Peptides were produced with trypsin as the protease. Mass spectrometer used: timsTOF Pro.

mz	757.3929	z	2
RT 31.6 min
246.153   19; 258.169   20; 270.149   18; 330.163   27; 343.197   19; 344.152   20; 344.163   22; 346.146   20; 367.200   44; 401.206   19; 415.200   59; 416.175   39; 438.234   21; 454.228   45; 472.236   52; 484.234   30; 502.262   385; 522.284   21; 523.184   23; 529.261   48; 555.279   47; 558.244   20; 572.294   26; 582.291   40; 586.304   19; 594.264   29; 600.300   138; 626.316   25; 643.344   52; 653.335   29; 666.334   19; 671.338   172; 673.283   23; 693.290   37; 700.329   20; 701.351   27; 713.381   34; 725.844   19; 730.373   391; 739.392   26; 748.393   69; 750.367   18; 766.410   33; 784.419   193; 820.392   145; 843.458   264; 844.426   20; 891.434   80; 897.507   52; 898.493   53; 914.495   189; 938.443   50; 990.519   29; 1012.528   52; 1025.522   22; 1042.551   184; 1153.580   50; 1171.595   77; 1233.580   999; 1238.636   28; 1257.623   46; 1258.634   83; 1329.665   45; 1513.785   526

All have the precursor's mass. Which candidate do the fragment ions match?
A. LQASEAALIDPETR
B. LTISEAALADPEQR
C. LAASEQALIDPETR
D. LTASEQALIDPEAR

The peptide is LAASEQALIDPETR (C). b and y ions that find a matching peak: 11 for A, 0 for B, 17 for C and 4 for D.

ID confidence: 99%
Peak labels: precursor+ = 1513.785 | y6+ = 730.373 | y4+ = 502.262 | y7+ = 843.458 | b8+ = 784.419 | y8+ = 914.495 | y9+ = 1042.551 | b7+ = 671.338 | b6+ = 600.300 | y11+ = 1258.634 | y10+ = 1171.595 | precursor-H2O++ = 748.393 | a7+ = 643.344 | b5+ = 472.236 | b10+ = 1012.528 | b9+ = 897.507 | y10-H2O+ = 1153.580 | b5-H2O+ = 454.228 | y12+ = 1329.665 | b6-H2O+ = 582.291 | int(ASEQ) = 416.175 | b8-H2O+ = 766.410 | b7-H2O+ = 653.335 | b12+ = 1238.636 | y9-NH3+ = 1025.522 | b4+ = 343.197 | y10++ = 586.304
Probable co-eluting peptide: DYPM[Oxidation]VAPNYAEAR, charge 2, m/z 756.84; its peaks: b4+ = 523.184 | b6+ = 693.290 | y7+ = 820.392 | y8+ = 891.434